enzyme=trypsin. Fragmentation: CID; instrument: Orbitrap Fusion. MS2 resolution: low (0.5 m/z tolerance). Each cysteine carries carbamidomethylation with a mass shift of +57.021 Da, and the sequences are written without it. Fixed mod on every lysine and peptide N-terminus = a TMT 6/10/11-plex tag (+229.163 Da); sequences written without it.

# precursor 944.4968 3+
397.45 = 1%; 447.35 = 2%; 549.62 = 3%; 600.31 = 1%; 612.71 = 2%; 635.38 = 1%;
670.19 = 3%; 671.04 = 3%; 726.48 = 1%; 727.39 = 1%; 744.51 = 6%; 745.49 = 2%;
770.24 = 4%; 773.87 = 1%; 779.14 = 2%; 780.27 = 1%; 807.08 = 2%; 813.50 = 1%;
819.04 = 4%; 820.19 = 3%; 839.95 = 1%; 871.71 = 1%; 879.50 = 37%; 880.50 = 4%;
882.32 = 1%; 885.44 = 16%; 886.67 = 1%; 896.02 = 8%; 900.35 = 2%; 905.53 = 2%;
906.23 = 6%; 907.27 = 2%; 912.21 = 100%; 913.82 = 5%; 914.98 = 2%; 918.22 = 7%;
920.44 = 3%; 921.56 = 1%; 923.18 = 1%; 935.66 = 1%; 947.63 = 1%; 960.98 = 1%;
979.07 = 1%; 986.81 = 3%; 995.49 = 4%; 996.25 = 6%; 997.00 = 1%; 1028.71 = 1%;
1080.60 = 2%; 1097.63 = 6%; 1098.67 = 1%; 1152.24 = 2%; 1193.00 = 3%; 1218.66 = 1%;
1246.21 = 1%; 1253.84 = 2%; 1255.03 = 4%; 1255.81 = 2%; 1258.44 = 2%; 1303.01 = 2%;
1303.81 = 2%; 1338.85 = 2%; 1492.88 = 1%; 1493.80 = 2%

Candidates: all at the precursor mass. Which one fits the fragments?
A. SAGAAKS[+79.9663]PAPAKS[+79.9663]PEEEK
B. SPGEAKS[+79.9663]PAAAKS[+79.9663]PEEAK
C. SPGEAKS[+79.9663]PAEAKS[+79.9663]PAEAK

The answer is SPGEAKS[+79.9663]PAEAKS[+79.9663]PAEAK, option C.

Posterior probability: 0.98
Matched peaks: b7-H3PO4^2 (549.62), y5 (744.51), y5 iso1 (745.49), y11^2 (819.04), precursor-H3PO4^3 (912.21), b13-H3PO4^2 (995.49), b7-H3PO4 (1097.63), b7-H3PO4 iso1 (1098.67), b16^2 (1193.00)